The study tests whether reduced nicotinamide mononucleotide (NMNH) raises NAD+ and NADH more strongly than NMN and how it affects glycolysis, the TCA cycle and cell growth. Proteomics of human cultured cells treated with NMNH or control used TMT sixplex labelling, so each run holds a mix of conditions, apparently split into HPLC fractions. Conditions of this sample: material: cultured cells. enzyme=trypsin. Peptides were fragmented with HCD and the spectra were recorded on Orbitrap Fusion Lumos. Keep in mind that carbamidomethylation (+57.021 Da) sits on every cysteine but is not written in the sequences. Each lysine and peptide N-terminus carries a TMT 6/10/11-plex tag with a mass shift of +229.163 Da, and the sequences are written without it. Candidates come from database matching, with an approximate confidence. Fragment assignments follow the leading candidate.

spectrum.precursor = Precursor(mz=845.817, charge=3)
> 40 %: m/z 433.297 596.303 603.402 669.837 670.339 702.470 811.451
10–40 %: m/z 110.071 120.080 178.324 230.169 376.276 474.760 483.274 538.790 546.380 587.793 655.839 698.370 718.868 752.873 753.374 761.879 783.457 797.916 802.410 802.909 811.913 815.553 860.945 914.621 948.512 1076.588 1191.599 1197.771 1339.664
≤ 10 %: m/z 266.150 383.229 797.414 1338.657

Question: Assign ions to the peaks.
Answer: 376.28 (y_1+) | 433.30 (y_2+) | 546.38 (y_3+) | 603.40 (y_4+) | 702.47 (y_5+) | 815.55 (y_6+) | 914.62 (y_7+) | 1197.77 (y_10+) | 698.37 (b_4+) | 811.45 (b_5+) | 948.51 (b_6+) | 474.76 (b_6++) | 538.79 (b_7++) | 1191.60 (b_8+) | 596.30 (b_8++) | 1338.66 (b_9+) | 669.84 (b_9++) | 761.88 (b_11++) | 860.95 (b_13++) | 587.79 (b_8-NH3++) | 752.87 (b_11-H2O++) | 802.41 (b_12-H2O++) | 783.46 (a_5+) | 383.23 (internal PSVV) | 110.07 (immonium H) | 120.08 (immonium F) | 230.17 (intact tag) | 670.34 (b_9++ 13C) | 753.37 (b_11-H2O++ 13C) | 802.91 (b_12-H2O++ 13C) | 1339.66 (b_9+ 13C)

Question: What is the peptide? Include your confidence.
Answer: TFYGLHQDFPSVVLVGLGK
Reliability: firm

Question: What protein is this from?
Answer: Cytosol aminopeptidase (LAP3, P28838), residues 85 to 103.